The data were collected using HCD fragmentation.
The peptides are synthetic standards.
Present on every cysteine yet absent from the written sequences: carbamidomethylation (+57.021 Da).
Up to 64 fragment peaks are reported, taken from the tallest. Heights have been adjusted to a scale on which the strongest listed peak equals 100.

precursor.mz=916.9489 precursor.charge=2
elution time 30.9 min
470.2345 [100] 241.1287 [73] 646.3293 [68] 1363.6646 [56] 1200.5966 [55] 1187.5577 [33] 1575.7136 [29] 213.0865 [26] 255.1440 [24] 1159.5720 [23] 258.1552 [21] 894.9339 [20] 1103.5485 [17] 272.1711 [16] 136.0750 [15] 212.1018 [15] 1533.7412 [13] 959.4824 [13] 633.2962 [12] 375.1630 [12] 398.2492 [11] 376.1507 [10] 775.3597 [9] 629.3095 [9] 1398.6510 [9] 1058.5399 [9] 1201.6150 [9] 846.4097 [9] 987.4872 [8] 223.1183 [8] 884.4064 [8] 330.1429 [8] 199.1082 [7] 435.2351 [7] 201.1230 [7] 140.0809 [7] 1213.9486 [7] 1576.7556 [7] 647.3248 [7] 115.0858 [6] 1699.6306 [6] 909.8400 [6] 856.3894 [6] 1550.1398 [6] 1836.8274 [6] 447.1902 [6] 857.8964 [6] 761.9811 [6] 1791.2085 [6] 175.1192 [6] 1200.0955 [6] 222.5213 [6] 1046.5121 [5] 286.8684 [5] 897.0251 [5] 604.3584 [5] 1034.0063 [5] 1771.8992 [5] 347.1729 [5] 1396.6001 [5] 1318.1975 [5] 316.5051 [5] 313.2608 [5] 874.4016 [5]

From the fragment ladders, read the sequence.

The precursor at m/z 916.9489, charge 2+, has a neutral mass of 1831.883 Da.

With water plus a proton (19.018) as the starting point, the y ladder from the C-terminus reads:
y1 175.1192: +156.1014 = R
y2 272.1711: +97.0519 = P
y3 435.2351: +163.0640 = Y
y5 646.3293: +211.0942 = a gap that fits N + P (order open)
y6 775.3597: +129.0304 = E
y7 846.4097: +71.0500 = A
y8 959.4824: +113.0727 = L/I
y9 1046.5121: +87.0297 = S
y10 1103.5485: +57.0364 = G
y11 1200.5966: +97.0481 = P
y12 1363.6646: +163.0680 = Y
From: last y ion; to: whole peptide (MH+); difference: 469.23 = residues left unassigned

b ladder, read from the N-terminal end, beginning with a proton (1.007):
b2 258.1552: +257.1479 = a gap that fits E + K, or R + T (order open)
b4 470.2345: +212.0793 = a gap that fits D + P (order open)
b5 633.2962: +163.0617 = Y
b(n) 874.4016: +241.1054 = residues left unassigned
b(n) 987.4872: +113.0856 = L/I
b(n) 1058.5399: +71.0527 = A

Partial sequence: (257.1479 Da)(212.0793 Da)YPGSLAE(211.0942 Da)YPR. Each L may be isoleucine.

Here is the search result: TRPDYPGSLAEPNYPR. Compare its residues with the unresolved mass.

TR weighs 257.149, for the gap of 257.1479.
PD weighs 212.080, for the gap of 212.0793.
PN weighs 211.096, for the gap of 211.0942.
Peptide mass: 1831.885 Da (calculated).

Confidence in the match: very strong, 99%
Fragment assignments: 136.0750 imm Y, 175.1192 y1, 201.1230 internal SL, 212.1018 internal PN, 213.0865 internal PD, 241.1287 b2-NH3, 255.1440 y2-NH3, 258.1552 b2, 272.1711 y2, 375.1630 internal PNY, 376.1507 internal PDY, 435.2351 y3, 470.2345 b4, 629.3095 y5-NH3, 633.2962 b5, 646.3293 y5, 775.3597 y6, 846.4097 y7, 856.3894 b8-H2O, 857.8964 y15-NH3²⁺, 874.4016 b8, 959.4824 y8, 987.4872 b9, 1046.5121 y9, 1058.5399 b10, 1103.5485 y10, 1159.5720 a11, 1187.5577 b11, 1200.5966 y11, 1363.6646 y12, 1398.6510 b13, 1575.7136 y14